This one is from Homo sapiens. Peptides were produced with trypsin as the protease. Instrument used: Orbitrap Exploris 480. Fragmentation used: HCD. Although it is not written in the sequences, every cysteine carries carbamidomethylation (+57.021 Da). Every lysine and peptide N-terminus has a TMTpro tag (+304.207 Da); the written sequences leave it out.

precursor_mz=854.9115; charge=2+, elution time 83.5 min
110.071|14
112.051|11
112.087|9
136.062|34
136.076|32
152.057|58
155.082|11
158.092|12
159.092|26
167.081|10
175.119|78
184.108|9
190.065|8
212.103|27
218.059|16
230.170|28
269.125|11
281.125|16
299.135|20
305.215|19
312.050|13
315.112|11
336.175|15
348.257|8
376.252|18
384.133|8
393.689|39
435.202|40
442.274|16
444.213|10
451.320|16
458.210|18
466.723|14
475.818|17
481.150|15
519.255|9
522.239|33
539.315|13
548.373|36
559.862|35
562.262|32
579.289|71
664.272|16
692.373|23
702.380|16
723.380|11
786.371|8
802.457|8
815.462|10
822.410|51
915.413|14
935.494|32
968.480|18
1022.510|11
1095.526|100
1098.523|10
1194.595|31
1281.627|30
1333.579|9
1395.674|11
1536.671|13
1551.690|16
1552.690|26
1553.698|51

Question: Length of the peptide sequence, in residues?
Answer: 11 residues long.

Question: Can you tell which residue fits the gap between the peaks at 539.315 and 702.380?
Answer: Gap 163.065: tyrosine (Y), residue mass 163.063.

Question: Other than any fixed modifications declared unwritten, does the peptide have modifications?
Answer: No, there is none to report.

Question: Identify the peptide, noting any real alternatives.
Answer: AYYLTENDMER
Assignment confidence: 99%

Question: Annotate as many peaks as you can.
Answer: Imm-R-NH3 = 112.087, Imm-Y = 136.076, y1-NH3 = 158.092, y1 = 175.119, cleaved tag = 305.215, a1 = 348.257, b1 = 376.252, y3 = 435.202, b2 = 539.315, y5 = 664.272, b3 = 702.380, b4 = 815.462, y10 = 1333.579

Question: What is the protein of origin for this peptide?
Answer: Syndetin (VPS50, Q96JG6), residues 909 to 919.